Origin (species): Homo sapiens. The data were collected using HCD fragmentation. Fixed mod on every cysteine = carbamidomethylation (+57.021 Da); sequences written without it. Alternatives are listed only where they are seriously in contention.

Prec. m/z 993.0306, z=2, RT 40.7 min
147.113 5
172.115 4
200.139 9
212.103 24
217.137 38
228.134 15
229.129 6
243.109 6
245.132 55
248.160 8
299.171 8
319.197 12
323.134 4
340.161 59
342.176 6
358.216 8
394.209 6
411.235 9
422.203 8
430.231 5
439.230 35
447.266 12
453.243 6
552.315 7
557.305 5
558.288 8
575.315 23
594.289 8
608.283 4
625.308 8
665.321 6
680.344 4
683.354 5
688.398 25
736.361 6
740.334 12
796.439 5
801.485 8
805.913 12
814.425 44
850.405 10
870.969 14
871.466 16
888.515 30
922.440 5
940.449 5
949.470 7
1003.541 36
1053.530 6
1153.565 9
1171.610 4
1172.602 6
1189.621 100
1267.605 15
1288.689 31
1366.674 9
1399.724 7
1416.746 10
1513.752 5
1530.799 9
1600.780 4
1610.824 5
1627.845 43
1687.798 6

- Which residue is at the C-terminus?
  It is lysine (K).

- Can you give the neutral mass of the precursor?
  By the relation M = (m/z − 1.00728) × 2, M is 1984.047 Da.

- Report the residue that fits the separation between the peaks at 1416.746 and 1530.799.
  Observed 114.053, residue mass 114.043, matched to asparagine (N).

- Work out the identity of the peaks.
  m/z 147.113: y1
m/z 248.160: y2
m/z 319.197: y3
m/z 575.315: y5
m/z 688.398: y6
m/z 801.485: y7
m/z 888.515: y8
m/z 1003.541: y9
m/z 1189.621: y10
m/z 1288.689: y11
m/z 1416.746: y12
m/z 1530.799: y13
m/z 1627.845: y14
m/z 814.425: y14++
m/z 870.969: y15++
m/z 245.132: b2
m/z 358.216: b3
m/z 796.439: b7
m/z 430.231: y4-NH3
m/z 557.305: y5-H2O
m/z 558.288: y5-NH3
m/z 1171.610: y10-H2O
m/z 1172.602: y10-NH3
m/z 1399.724: y12-NH3
m/z 1513.752: y13-NH3
m/z 1610.824: y14-NH3
m/z 805.913: y14-NH3++
m/z 680.344: b6-NH3
m/z 217.137: a2
m/z 212.103: PN internal
m/z 243.109: NQ internal
m/z 340.161: PNQ internal
m/z 342.176: NQV internal
m/z 439.230: PNQV internal
m/z 453.243: LPNQ internal
m/z 625.308: PNQVW internal
m/z 740.334: PNQVWD internal
m/z 871.466: y15++ iso1

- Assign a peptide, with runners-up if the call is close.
  MLLPNQVWDSIIQQATK
Posterior probability: 99%
Other possibilities: -
Likely interfering peptide: NLASSFVNGFVNAAFGQDK/2 at m/z 993.49, with b2 228.134, b3 299.171, y5 594.289, y6 665.321, y7 736.361, y8 850.405, y9 949.470, y11 1153.565, y12 1267.605, y13 1366.674, y15 1600.780, y16 1687.798